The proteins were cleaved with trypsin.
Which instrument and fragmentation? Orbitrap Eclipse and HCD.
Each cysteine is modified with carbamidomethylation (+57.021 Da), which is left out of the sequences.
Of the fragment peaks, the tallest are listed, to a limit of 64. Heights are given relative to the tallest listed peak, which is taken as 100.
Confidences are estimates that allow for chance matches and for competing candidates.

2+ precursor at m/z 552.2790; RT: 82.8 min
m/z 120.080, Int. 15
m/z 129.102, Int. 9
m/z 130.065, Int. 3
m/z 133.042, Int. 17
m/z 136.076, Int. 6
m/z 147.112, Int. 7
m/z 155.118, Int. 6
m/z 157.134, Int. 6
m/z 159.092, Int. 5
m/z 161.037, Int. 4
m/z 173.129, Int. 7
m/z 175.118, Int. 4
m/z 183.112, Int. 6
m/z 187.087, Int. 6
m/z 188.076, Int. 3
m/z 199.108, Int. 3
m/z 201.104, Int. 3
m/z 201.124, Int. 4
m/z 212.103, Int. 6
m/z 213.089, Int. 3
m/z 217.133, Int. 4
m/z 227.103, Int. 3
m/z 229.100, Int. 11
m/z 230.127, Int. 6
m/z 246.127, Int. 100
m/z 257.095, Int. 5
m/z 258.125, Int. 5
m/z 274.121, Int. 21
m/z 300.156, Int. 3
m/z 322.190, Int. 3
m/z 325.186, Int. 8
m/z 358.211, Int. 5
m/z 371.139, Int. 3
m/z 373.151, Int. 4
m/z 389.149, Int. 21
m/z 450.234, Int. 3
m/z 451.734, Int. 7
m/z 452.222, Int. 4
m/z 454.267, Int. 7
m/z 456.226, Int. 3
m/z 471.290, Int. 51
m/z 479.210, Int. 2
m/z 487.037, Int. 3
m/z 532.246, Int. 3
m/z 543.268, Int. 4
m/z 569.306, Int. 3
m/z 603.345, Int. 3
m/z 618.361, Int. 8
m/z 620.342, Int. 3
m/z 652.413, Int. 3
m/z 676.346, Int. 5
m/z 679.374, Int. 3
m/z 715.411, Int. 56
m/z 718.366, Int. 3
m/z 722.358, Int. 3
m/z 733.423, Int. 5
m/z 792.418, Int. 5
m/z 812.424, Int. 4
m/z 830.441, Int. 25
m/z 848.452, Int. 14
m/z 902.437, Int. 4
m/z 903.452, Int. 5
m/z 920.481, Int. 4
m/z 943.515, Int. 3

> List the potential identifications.
  CLDPFPNLK (99%)

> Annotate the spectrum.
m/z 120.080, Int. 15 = Imm-F
m/z 129.102, Int. 9 = y1-H2O
m/z 130.065, Int. 3 = ?
m/z 133.042, Int. 17 = a1
m/z 136.076, Int. 6 = ?
m/z 147.112, Int. 7 = y1
m/z 155.118, Int. 6 = ?
m/z 157.134, Int. 6 = ?
m/z 159.092, Int. 5 = ?
m/z 161.037, Int. 4 = ?
m/z 173.129, Int. 7 = ?
m/z 175.118, Int. 4 = ?
m/z 183.112, Int. 6 = ?
m/z 187.087, Int. 6 = ?
m/z 188.076, Int. 3 = ?
m/z 199.108, Int. 3 = ?
m/z 201.104, Int. 3 = ?
m/z 201.124, Int. 4 = ?
m/z 212.103, Int. 6 = int. PN
m/z 213.089, Int. 3 = int. DP
m/z 217.133, Int. 4 = ?
m/z 227.103, Int. 3 = ?
m/z 229.100, Int. 11 = ?
m/z 230.127, Int. 6 = ?
m/z 246.127, Int. 100 = a2
m/z 257.095, Int. 5 = ?
m/z 258.125, Int. 5 = ?
m/z 274.121, Int. 21 = b2
m/z 300.156, Int. 3 = ?
m/z 322.190, Int. 3 = ?
m/z 325.186, Int. 8 = int. PNL
m/z 358.211, Int. 5 = y6++
m/z 371.139, Int. 3 = b3-H2O
m/z 373.151, Int. 4 = ?
m/z 389.149, Int. 21 = b3
m/z 450.234, Int. 3 = ?
m/z 451.734, Int. 7 = ?
m/z 452.222, Int. 4 = ?
m/z 454.267, Int. 7 = y4-NH3
m/z 456.226, Int. 3 = int. PFPN
m/z 471.290, Int. 51 = y4
m/z 479.210, Int. 2 = ?
m/z 487.037, Int. 3 = ?
m/z 532.246, Int. 3 = ?
m/z 543.268, Int. 4 = prec-H2O++
m/z 569.306, Int. 3 = int. PFPNL
m/z 603.345, Int. 3 = ?
m/z 618.361, Int. 8 = y5
m/z 620.342, Int. 3 = ?
m/z 652.413, Int. 3 = ?
m/z 676.346, Int. 5 = ?
m/z 679.374, Int. 3 = ?
m/z 715.411, Int. 56 = y6
m/z 718.366, Int. 3 = ?
m/z 722.358, Int. 3 = ?
m/z 733.423, Int. 5 = ?
m/z 792.418, Int. 5 = ?
m/z 812.424, Int. 4 = y7-H2O
m/z 830.441, Int. 25 = y7
m/z 848.452, Int. 14 = ?
m/z 902.437, Int. 4 = ?
m/z 903.452, Int. 5 = ?
m/z 920.481, Int. 4 = ?
m/z 943.515, Int. 3 = y8